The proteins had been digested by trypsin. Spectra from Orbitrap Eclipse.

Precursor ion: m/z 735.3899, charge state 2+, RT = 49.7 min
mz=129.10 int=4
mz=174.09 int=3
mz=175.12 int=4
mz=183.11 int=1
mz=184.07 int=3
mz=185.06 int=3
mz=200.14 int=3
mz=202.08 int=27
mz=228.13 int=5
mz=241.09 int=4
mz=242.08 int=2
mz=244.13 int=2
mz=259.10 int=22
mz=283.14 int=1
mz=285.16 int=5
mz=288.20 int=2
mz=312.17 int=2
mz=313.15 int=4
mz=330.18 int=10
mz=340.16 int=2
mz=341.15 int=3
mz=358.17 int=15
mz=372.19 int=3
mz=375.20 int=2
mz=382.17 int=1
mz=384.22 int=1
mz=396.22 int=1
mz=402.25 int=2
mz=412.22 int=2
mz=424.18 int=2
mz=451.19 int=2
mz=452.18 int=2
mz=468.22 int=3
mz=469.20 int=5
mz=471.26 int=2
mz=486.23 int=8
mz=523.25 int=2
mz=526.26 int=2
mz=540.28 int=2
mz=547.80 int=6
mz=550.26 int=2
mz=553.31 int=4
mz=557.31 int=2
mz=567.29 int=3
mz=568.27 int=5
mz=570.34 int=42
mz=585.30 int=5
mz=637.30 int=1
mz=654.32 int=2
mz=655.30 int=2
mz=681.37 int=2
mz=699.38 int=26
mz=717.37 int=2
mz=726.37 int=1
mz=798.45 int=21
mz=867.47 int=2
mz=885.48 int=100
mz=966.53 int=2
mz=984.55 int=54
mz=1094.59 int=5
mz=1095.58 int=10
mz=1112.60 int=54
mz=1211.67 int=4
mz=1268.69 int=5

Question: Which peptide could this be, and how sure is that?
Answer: NSGVQVSVEPANIR
Probability: 99%

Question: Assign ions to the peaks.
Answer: 174.09 a2, 175.12 y1, 184.07 b2-H2O, 185.06 b2-NH3, 200.14 internal VQ-CO, 202.08 b2, 228.13 internal VQ, 241.09 b3-H2O, 242.08 b3-NH3, 244.13 internal SGV, 259.10 b3, 283.14 internal PAN, 285.16 internal GVQ, 288.20 y2, 330.18 a4, 340.16 b4-H2O, 341.15 b4-NH3, 358.17 b4, 372.19 internal SGVQ, 384.22 internal GVQV, 396.22 internal PANI, 402.25 y3, 468.22 b5-H2O, 469.20 b5-NH3, 486.23 b5, 547.80 y10-H2O++, 553.31 y5-NH3, 557.31 a6, 567.29 b6-H2O, 568.27 b6-NH3, 570.34 y5, 585.30 b6, 654.32 b7-H2O, 655.30 b7-NH3, 681.37 y6-H2O, 699.38 y6, 798.45 y7, 867.47 y8-H2O, 885.48 y8, 966.53 y9-H2O, 984.55 y9, 1094.59 y10-H2O, 1095.58 y10-NH3, 1112.60 y10, 1211.67 y11, 1268.69 y12